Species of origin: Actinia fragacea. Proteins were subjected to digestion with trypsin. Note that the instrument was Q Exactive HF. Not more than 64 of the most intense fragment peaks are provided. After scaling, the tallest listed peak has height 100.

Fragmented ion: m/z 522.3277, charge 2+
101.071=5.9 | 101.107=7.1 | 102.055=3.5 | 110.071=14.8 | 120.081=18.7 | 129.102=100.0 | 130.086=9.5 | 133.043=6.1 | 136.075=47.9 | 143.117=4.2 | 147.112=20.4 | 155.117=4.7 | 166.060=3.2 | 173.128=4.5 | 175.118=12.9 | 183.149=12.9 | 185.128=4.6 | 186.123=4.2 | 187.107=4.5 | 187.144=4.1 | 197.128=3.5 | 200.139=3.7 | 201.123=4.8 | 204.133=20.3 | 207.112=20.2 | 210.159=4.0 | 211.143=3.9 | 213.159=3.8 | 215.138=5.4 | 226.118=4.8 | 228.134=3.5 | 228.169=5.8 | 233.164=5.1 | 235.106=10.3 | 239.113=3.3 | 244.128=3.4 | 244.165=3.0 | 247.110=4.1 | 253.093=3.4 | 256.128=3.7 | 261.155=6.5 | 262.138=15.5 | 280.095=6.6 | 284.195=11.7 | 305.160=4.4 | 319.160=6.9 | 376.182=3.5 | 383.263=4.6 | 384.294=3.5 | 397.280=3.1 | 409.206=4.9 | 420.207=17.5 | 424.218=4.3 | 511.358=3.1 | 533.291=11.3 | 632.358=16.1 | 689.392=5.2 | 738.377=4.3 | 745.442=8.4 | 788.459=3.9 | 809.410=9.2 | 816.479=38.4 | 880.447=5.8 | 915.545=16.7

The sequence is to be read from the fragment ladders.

The precursor is at m/z 522.3277, its charge is 2+, and its neutral mass is 1042.641 Da.

y fragments, read from the C-terminus, starting with one water and one proton (19.018):
y1 147.112: +128.094 = K
y2 204.133: +57.021 = G
y3 319.160: +115.027 = D
y4 420.207: +101.047 = T
y5 533.291: +113.084 = L/I
y6 632.358: +99.067 = V
y 915.545: +283.187 = a gap that this step does not resolve
End of the y ladder to MH+: 128.10 = K

Combined: K<gap 283.187>VLTDGK. These steps give only the mass of each gap. L stands for leucine or isoleucine, which have the same mass.

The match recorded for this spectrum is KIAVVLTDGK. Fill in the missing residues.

- IAV: calculated 283.190, observed 283.187
Whole peptide: calculated 1042.639 Da, measured 1042.641.

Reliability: secure, 99%
Annotated peaks: {"a1": 101.11, "y1-H2O": 129.10, "y1-NH3": 130.09, "y1": 147.11, "y2-H2O": 186.12, "y2-NH3": 187.11, "y2": 204.13, "int. IAV": 284.20, "y3": 319.16, "int. IAVV": 383.26, "y4": 420.21, "b5": 511.36, "y5": 533.29, "y6": 632.36, "y9": 915.55}